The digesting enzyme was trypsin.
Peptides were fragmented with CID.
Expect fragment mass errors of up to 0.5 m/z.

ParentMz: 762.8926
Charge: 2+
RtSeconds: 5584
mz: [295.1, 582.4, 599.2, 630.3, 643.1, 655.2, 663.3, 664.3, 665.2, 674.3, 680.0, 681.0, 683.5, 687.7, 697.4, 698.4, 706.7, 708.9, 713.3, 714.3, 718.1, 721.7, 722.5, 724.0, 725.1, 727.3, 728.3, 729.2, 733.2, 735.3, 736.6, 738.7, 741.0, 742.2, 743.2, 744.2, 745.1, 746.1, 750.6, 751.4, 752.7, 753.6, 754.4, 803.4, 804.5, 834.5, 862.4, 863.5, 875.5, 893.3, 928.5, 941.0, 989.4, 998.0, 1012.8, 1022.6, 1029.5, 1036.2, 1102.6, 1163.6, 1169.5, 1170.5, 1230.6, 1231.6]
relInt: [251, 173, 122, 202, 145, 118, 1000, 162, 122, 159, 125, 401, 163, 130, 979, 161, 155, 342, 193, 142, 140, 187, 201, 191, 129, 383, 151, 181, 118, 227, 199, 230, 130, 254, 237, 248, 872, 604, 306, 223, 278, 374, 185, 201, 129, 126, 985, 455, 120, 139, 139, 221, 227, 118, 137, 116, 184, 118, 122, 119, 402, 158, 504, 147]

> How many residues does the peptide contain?
Peptide length = 13 residues.

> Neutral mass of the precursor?
Taking the proton mass 1.00728 off the m/z and then multiplying by 2 gives 1523.771 Da.

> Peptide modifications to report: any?
Reportable modification: yes; carbamidomethylation on C5.

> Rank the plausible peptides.
#1 ELLFC[Carbamidomethyl]TPGALQYL | 98%

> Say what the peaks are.
295.1 is y2; 664.3 is y6; 862.4 is y8; 1022.6 is y9; 1169.5 is y10; 663.3 is b5; 989.4 is b9; 1102.6 is b10; 1230.6 is b11; 753.6 is precursor-H2O²⁺; 863.5 is y8 iso1; 1170.5 is y10 iso1; 1231.6 is b11 iso1

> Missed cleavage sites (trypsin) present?
No missed cleavages.

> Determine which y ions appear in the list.
y2, y6, y8, y9 and y10.